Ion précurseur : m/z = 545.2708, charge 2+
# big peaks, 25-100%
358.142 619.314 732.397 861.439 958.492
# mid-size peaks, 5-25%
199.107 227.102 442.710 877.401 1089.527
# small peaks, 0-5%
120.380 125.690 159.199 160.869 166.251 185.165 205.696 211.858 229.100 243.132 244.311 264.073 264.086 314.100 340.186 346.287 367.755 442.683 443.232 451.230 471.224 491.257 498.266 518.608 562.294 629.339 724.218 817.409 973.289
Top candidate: MPEIGATSQR
Posterior probability: 0.99
Chemical formula: C44H76N14O16S
Error: -1.3 ppm
Explained intensity: 84%
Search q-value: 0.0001
Measured neutral mass: 1088.527 Da
Residues the ladder does not order: T7-R10
Ions assigned:
mz,ion
199.107,PE-CO internal
227.102,PE internal
229.100,b2
243.132,EI internal
340.186,PEI internal
358.142,b3
443.232,a4
471.224,b4
491.257,y4
562.294,y5
619.314,y6
732.397,y7
861.439,y8
958.492,y9
1089.527,precursor

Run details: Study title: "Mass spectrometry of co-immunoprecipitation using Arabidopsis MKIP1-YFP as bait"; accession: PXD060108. Species: Arabidopsis thaliana. The sample: strain: Col-0; extract: anti-YFP co-immunoprecipitate. The proteins were cleaved with trypsin. Data were collected on Q Exactive. Charge deconvolution was applied to those fragments whose charge was readable.